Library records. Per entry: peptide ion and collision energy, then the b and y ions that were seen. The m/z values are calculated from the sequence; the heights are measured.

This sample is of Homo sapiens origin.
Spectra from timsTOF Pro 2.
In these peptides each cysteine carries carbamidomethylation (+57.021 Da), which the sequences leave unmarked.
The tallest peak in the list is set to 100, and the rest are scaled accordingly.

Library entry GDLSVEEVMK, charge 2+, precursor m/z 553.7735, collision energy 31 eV
278.153(26) = y2
286.140(51) = b3
373.172(36) = b4
377.222(49) = y3
506.264(11) = y4
635.307(92) = y5
734.375(100) = y6
821.407(98) = y7
934.491(24) = y8

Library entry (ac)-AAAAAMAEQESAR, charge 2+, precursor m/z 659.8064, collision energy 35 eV
256.129(21) = b3
327.166(100) = b4
333.188(11) = y3
398.203(21) = b5
462.231(34) = y4
529.244(28) = b6
590.289(78) = y5
719.332(54) = y6
790.369(72) = y7
921.409(18) = y8
992.447(25) = y9
1063.484(9) = y10

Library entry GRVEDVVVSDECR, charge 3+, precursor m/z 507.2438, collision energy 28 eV
313.198(34) = b3
328.672(32) = b6++
335.150(22) = y2
383.163(31) = y6++
442.241(12) = b4
464.192(25) = y3
557.268(70) = b5
579.219(37) = y4
656.336(57) = b6
666.251(100) = y5
755.405(35) = b7
765.320(46) = y6
854.473(36) = b8
864.388(25) = y7

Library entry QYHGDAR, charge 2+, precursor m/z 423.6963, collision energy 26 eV
246.156(89) = y2
292.129(100) = b2
361.183(80) = y3
418.204(95) = y4
429.188(50) = b3
555.263(70) = y5
601.237(45) = b5
672.274(48) = b6
718.327(34) = y6

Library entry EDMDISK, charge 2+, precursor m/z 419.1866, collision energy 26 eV
234.145(90) = y2
347.229(28) = y3
462.256(100) = y4
491.144(12) = b4
593.296(47) = y5
708.323(24) = y6

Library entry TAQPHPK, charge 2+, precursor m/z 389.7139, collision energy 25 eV
244.166(92) = y2
301.151(51) = b3
381.224(27) = y3
478.277(81) = y4
535.262(64) = b5
606.336(100) = y5
677.373(50) = y6

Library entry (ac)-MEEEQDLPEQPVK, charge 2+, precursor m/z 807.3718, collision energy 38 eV
246.181(27) = y2
303.101(26) = b2
343.234(39) = y3
432.144(32) = b3
471.293(31) = y4
561.186(68) = b4
600.335(15) = y5
697.388(100) = y6
804.272(25) = b6
810.472(15) = y7
917.356(15) = b7
925.499(18) = y8
1053.557(13) = y9
1182.600(5) = y10
1311.643(5) = y11

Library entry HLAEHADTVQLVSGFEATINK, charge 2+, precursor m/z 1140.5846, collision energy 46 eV
251.150(100) = b2
451.230(58) = b4
475.287(62) = y4
546.325(65) = y5
588.289(62) = b5
774.353(70) = b7
1102.528(14) = b10
1215.612(59) = b11

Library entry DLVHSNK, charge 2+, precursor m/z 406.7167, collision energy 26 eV
229.118(35) = b2
261.156(41) = y2
328.187(33) = b3
348.188(95) = y3
465.246(62) = b4
485.247(93) = y4
552.278(40) = b5
584.315(100) = y5
666.321(22) = b6

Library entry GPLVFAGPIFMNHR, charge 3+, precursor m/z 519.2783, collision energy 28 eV
268.166(56) = b3
367.234(38) = b4
426.221(90) = y3
457.737(100) = y7++
486.248(81) = y8++
514.302(36) = b5
521.766(94) = y9++
557.261(43) = y4
585.340(65) = b6
595.300(97) = y10++
642.361(59) = b7
644.835(70) = y11++
704.330(65) = y5
914.466(78) = y7
971.488(22) = y8
1042.525(36) = y9
1189.594(16) = y10